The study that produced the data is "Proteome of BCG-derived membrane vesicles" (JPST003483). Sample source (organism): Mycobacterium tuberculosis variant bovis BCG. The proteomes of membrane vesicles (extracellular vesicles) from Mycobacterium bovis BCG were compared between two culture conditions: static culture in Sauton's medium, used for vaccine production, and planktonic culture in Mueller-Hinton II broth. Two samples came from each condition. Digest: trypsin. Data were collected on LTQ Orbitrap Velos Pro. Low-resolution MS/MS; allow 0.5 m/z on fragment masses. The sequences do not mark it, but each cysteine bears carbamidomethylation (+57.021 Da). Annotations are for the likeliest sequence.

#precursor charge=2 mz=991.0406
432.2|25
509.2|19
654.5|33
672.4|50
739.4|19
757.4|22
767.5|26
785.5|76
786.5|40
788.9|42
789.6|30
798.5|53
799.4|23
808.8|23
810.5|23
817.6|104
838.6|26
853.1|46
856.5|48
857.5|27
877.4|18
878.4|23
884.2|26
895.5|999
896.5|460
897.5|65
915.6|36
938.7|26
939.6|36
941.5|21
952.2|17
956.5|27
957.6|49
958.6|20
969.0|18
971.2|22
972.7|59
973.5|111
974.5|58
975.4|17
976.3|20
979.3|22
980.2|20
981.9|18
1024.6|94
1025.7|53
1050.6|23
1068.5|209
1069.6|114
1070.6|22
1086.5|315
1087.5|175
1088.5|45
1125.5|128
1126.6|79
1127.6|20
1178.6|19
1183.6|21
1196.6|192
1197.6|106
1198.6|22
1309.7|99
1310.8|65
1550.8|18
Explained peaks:
* 432.2 = y(4)
* 798.5 = y(8)
* 895.5 = y(9) +P
* 1024.6 = y(10) +E
* 1125.5 = y(11) +T
* 1196.6 = y(12) +A
* 1309.7 = y(13) +L
* 817.6 = y(17)++
* 853.1 = y(18)++ +A
* 672.4 = b(7)
* 785.5 = b(8) +L
* 856.5 = b(9) +A
* 957.6 = b(10) +T
* 1086.5 = b(11) +E
* 1183.6 = b(12) +P
* 878.4 = y(9)-NH3
* 1178.6 = y(12)-H2O
* 654.5 = b(7)-H2O
* 767.5 = b(8)-H2O
* 838.6 = b(9)-H2O
* 939.6 = b(10)-H2O
* 1068.5 = b(11)-H2O
* 757.4 = a(8)
* 786.5 = b(8) M+1
* 799.4 = y(8) M+1
* 857.5 = b(9) M+1
* 896.5 = y(9) M+1
* 958.6 = b(10) M+1
* 1025.7 = y(10) M+1
* 1069.6 = b(11)-H2O M+1
* 1087.5 = b(11) M+1
* 1126.6 = y(11) M+1
* 1197.6 = y(12) M+1
* 1310.8 = y(13) M+1
Peptide matches:
#1 YLAGPGLLATEPPPTAGSIR [secure, 99%]
PTMs: none | Precursor error: -0.7 ppm | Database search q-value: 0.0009 | Observed mass: 1980.067 Da